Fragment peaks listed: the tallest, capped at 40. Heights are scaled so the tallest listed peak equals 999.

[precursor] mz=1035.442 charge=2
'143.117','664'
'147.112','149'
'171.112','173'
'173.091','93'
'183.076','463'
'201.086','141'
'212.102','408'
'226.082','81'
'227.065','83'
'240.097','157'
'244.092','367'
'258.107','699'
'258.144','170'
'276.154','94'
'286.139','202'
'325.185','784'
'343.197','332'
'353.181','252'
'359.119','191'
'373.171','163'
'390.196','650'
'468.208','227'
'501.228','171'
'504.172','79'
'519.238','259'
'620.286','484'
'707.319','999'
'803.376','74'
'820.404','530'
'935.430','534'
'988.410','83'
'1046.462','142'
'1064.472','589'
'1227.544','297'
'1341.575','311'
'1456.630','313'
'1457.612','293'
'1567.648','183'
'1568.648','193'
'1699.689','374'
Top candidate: EAGIDQDNYEDLSTENEK
Conf.: 0.99
Runners-up: n/a
PTMs: none | Elemental formula: C84H128N22O39 | Monoisotopic mass: 2068.8709 Da | Explained intensity: 80% | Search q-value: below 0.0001 | Protein: aspartate--tRNA ligase (PTTT1_LOCUS7921, A0A8J9TF93) | Residues: 435-452 | Taxon: Phaeodactylum tricornutum
Ions assigned: int GI-CO (143.117), y1 (147.112), int GI (171.112), a2 (173.091), b2-H2O (183.076), b2 (201.086), b3-H2O (240.097), int DQ (244.092), b3 (258.107), y2-H2O (258.144), y2 (276.154), int GID (286.139), b4-H2O (353.181), int DQD (359.119), y3-NH3 (373.171), y3 (390.196), b5-H2O (468.208), y4-H2O (501.228), y4 (519.238), y5 (620.286), y6 (707.319), y7-NH3 (803.376), y7 (820.404), y8 (935.430), y9-H2O (1046.462), y9 (1064.472), y10 (1227.544), y11 (1341.575), y13-NH3 (1567.648), y13-NH3 isotope (1568.648), y14 (1699.689)

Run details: The sample was sourced from Phaeodactylum tricornutum. The sample: material: cells. Enzymatic digestion was performed using trypsin. What were the spectra measured on? Q Exactive Plus.